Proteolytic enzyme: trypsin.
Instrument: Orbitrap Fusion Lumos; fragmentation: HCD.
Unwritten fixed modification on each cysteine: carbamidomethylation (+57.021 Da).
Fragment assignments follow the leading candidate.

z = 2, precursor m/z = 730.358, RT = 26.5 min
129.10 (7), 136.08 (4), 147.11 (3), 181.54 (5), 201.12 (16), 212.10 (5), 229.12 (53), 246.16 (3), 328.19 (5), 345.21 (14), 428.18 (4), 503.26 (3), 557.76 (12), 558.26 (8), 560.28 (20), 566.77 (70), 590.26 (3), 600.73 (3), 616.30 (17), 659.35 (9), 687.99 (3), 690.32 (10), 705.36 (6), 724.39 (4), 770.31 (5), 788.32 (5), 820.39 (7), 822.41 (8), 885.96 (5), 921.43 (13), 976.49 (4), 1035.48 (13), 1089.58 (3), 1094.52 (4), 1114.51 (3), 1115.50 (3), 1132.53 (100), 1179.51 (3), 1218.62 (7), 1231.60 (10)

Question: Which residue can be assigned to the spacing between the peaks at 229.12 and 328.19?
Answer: A residue mass of 99.07, that of valine (V), matches the observed gap of 99.07.

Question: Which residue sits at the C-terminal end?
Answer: K = lysine.

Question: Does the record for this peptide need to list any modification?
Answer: No modifications to list.

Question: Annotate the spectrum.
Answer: 1132.53 (y10), 566.77 (y10++), 229.12 (b2), 616.30 (y11++), 201.12 (a2), 345.21 (y3), 1035.48 (y9), 921.43 (y8), 557.76 (y10-H2O++), 1231.60 (y11), 558.26 (y10-NH3++), 820.39 (y7), 129.10 (y1-H2O), 705.36 (y6), 328.19 (b3), 212.10 (internal PN), 428.18 (internal PNTD), 1115.50 (b10), 147.11 (y1), 1114.51 (y10-H2O)

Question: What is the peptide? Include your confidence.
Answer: VEVPNTDCSLPTK (prob. 99%)

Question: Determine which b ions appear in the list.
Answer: b2, b3 and b10.

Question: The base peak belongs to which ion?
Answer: At m/z 1132.53: y10, corresponding to the last 10 residues (PNTDCSLPTK), charge 1+.

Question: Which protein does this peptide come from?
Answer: MBT domain-containing protein 1 (MBTD1, Q05BQ5), residues 178 to 190.